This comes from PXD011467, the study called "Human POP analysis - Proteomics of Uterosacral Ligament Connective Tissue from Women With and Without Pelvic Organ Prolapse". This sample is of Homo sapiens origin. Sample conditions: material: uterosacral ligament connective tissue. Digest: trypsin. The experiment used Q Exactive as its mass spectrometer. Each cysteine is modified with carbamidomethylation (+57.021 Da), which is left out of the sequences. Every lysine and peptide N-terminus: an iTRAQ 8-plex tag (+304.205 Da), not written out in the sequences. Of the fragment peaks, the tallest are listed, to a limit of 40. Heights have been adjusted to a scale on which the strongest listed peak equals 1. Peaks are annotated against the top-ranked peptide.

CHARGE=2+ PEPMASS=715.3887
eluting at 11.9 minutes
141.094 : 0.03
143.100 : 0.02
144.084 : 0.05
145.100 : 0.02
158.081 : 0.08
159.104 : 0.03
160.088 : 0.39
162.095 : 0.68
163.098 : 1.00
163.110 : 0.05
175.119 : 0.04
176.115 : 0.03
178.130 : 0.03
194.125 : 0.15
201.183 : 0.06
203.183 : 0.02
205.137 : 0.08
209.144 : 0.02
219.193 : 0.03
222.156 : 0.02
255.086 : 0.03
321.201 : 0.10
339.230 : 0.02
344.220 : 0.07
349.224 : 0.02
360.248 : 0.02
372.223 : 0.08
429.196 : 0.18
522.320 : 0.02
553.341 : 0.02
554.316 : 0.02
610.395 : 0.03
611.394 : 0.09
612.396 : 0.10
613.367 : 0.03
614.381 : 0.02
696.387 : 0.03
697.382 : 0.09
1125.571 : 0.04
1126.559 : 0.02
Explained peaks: no assignments
Peptide: GGNEESTK
ID confidence: 60%
Precursor neutral mass: 1428.763 Da